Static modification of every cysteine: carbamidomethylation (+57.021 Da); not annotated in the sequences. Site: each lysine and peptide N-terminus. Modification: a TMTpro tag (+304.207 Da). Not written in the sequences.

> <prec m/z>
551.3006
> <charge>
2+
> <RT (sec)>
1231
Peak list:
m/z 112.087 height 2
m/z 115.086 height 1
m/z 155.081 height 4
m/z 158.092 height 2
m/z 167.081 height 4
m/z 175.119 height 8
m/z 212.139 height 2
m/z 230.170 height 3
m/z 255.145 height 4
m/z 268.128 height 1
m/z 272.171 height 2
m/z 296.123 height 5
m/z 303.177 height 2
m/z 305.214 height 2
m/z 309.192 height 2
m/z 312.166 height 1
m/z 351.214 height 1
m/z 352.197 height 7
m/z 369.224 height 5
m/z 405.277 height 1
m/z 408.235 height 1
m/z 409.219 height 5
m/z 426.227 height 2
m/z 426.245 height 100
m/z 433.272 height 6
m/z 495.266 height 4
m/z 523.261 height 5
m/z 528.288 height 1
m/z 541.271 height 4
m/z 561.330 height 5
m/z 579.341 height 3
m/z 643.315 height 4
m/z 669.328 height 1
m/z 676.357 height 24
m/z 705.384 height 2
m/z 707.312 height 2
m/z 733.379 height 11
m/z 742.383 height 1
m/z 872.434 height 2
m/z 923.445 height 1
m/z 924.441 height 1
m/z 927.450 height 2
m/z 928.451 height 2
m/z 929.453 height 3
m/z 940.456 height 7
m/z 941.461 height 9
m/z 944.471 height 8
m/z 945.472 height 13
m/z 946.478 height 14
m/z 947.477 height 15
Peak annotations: 426.245 [y4], 676.357 [b3], 733.379 [b4], 175.119 [y1], 352.197 [y3-17], 433.272 [b1], 369.224 [y3], 409.219 [y4-17], 561.330 [b2], 541.271 [y5], 155.081 [int(GP)], 255.145 [y2-17], 305.214 [tag ion], 112.087 [R-17 immonium], 272.171 [y2], 705.384 [a4], 158.092 [y1-17], 405.277 [a1], 351.214 [y3-18], 669.328 [y6], 408.235 [y4-18]
Ranked matches:
#1 QQN[Deamidated]GPPR (confidence 99%)
Formula: C40[13C]7H77N13[15N]2O15 | Theoretical neutral mass: 1100.5899 Da | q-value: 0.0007

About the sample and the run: Organism: Homo sapiens. Digest: trypsin. Fragment spectra were generated by HCD and measured on Orbitrap Exploris 480.